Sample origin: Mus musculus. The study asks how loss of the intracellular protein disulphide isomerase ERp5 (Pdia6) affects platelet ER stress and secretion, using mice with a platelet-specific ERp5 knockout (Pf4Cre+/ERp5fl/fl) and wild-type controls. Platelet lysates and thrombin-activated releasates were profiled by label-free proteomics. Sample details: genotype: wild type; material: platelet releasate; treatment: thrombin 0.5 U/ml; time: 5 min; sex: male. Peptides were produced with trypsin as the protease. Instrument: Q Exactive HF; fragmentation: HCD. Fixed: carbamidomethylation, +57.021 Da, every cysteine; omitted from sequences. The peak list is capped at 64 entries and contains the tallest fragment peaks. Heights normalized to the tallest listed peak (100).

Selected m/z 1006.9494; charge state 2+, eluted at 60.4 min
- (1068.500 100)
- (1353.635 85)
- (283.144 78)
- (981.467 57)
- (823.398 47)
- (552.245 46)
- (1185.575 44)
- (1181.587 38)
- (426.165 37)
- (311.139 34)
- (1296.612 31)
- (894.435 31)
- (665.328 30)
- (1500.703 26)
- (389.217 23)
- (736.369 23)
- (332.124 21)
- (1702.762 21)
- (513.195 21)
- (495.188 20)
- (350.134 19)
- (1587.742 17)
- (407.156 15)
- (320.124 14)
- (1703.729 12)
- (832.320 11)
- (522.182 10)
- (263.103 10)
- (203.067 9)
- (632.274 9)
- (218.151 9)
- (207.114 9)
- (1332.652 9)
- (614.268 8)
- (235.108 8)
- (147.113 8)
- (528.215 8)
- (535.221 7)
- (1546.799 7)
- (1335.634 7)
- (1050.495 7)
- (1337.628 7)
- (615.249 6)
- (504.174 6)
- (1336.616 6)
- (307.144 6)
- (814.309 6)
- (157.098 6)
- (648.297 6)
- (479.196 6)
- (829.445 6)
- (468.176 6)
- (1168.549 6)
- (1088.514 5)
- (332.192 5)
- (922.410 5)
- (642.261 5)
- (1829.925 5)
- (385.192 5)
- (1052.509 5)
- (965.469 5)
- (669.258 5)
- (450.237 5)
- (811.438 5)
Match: YFDSFGDLSSASAIM(+31.99)GNAK
ID confidence: high
Also possible: none found
Mods: dioxidation on M15; Calculated monoisotopic mass: 2011.8833 Da; Matched intensity: 83%; Bond coverage: 17 of 18; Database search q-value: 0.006
Identified fragments:
* 1068.500 = y11
* 1353.635 = y14
* 283.144 = a2
* 981.467 = y10
* 823.398 = y8
* 552.245 = y5
* 1181.587 = y12
* 426.165 = b3
* 311.139 = b2
* 1296.612 = y13
* 894.435 = y9
* 665.328 = y6
* 1500.703 = y15
* 389.217 = y4
* 736.369 = y7
* 332.124 = int FDS-H2O
* 1702.762 = y17
* 513.195 = b4
* 495.188 = b4-H2O
* 350.134 = int FDS
* 1587.742 = y16
* 407.156 = int DSFG
* 320.124 = int FGD
* 832.320 = b7
* 263.103 = int FD
* 203.067 = int DS
* 218.151 = y2
* 207.114 = int SF-CO
* 235.108 = int SF
* 147.113 = y1
* 535.221 = y5-NH3
* 1335.634 = y14-H2O
* 1050.495 = y11-H2O
* 1337.628 = y14-NH3+i
* 1336.616 = y14-NH3
* 814.309 = b7-H2O
* 648.297 = y6-NH3
* 332.192 = y3
* 642.261 = b5-H2O